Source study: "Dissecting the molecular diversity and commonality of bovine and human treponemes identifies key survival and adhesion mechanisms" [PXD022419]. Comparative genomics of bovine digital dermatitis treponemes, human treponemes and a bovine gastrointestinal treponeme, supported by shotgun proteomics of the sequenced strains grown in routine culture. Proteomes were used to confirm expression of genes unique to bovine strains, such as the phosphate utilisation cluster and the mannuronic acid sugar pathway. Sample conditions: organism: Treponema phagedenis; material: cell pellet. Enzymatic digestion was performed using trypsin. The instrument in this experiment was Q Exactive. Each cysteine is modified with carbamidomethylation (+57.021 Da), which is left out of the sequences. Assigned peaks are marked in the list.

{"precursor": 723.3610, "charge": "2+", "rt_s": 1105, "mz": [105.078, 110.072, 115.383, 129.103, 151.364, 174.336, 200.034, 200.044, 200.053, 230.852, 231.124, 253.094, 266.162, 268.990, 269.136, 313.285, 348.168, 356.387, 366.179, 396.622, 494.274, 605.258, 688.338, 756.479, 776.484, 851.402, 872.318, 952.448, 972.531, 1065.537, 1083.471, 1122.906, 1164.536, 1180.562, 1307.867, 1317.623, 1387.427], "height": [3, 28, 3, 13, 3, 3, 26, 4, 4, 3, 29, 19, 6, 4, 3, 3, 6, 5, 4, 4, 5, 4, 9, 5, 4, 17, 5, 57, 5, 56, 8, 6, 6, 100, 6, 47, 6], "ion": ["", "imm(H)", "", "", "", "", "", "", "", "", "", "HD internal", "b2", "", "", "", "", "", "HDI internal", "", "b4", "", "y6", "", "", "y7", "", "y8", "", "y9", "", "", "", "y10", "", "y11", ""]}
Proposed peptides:
1. KHDITYENAQAR (0.99)
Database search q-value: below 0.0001 | Source protein: Glutamine-dependent NAD(+) synthetase (nadE, A0A0B7GZR1) | Residues: 426-437 | Neutral mass: 1444.707 Da